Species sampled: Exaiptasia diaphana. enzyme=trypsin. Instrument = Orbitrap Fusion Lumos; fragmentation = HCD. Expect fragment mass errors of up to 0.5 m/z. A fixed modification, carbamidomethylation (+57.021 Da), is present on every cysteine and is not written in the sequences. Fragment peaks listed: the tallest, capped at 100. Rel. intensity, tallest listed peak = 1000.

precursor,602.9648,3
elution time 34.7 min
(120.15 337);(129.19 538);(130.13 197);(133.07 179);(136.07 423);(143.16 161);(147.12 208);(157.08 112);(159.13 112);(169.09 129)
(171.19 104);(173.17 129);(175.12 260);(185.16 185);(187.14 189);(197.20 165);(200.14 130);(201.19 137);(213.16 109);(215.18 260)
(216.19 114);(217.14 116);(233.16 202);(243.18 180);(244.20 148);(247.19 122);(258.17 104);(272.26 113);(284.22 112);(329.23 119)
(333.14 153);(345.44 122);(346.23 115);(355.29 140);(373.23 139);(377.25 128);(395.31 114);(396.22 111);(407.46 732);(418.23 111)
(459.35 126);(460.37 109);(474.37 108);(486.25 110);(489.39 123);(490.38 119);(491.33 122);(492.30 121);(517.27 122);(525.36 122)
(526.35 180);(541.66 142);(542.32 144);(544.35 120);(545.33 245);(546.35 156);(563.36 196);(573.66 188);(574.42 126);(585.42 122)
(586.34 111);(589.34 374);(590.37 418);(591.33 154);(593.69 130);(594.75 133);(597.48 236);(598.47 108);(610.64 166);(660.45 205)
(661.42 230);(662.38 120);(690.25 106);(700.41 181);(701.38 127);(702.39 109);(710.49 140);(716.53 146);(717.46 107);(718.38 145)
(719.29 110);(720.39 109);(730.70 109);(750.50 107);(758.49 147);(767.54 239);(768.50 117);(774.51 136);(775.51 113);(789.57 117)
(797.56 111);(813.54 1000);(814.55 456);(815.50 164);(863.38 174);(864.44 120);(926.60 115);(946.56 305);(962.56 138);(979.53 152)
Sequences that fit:
* QTCGDVGYIPGLKQDR 0.99
Modifications: only the fixed ones
Monoisotopic mass: 1805.8730 Da
Error: -0.3 ppm
Backbone bonds with an ion: 8 of 15
Peaks accounted for: imm(Y) (136.07), y1 (175.12), y7++ (407.46), y3 (418.23), y9++ or b5-NH3 (545.33), b6 (661.42), b6 iso1 (662.38), y6 (716.53), b7 (718.38), y14++ (789.57), y7 (813.54), y7 iso1 (814.55), y8 (926.60)